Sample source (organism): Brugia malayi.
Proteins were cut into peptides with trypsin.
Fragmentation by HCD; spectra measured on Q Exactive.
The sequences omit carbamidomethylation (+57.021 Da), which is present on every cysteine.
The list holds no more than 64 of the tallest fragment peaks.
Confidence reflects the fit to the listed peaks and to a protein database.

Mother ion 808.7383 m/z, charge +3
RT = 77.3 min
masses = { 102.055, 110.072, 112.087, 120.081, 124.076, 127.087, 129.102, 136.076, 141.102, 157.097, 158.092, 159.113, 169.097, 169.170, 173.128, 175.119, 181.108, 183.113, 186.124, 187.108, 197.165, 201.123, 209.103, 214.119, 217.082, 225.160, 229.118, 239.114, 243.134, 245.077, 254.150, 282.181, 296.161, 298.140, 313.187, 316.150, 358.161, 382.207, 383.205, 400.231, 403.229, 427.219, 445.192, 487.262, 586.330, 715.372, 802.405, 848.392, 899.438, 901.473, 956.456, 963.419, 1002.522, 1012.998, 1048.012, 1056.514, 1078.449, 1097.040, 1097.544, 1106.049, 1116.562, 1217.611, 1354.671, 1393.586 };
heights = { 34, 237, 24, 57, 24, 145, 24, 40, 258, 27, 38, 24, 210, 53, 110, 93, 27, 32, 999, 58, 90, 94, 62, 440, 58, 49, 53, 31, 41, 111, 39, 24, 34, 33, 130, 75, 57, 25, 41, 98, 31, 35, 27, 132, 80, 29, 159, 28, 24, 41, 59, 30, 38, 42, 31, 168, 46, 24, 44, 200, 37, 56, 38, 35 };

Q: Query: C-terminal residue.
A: R = arginine.

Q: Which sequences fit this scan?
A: NVVSLDELEAHTNTVSEVSPAGR, 99%

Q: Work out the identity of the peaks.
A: imm. E = 102.055; imm. H = 110.072; imm. R-NH3 = 112.087; int. PA-CO = 141.102; y1-NH3 = 158.092; int. VS-CO = 159.113; int. PA = 169.097; int. SL-CO = 173.128; y1 = 175.119; int. AH-CO = 181.108; int. SL-H2O = 183.113; a2 = 186.124; int. VS = 187.108; int. SL = 201.123; int. AH = 209.103; b2 = 214.119; int. SE = 217.082; int. LD = 229.118; int. HT = 239.114; int. EL = 243.134; int. DE = 245.077; b3-NH3 = 296.161; int. SLD-H2O = 298.140; b3 = 313.187; int. SLD = 316.150; int. LDE = 358.161; b4-H2O = 382.207; y4-NH3 = 383.205; y4 = 400.231; int. SLDE = 445.192; y5 = 487.262; y6 = 586.330; y7 = 715.372; y8 = 802.405; y9 = 901.473; y18^2 = 956.456; y10 = 1002.522; b19^2 = 1012.998; y20^2 = 1056.514; b21^2 = 1097.040; y21-NH3^2 = 1097.544; y21^2 = 1106.049; y11 = 1116.562; y12 = 1217.611; y13 = 1354.671

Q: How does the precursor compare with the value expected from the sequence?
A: Calculation gives m/z 808.7382, hence an error of +0.1 ppm.

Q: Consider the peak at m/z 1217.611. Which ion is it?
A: m/z 1217.611 is due to y12, that is, the last 12 residues (TNTVSEVSPAGR), charge 1+.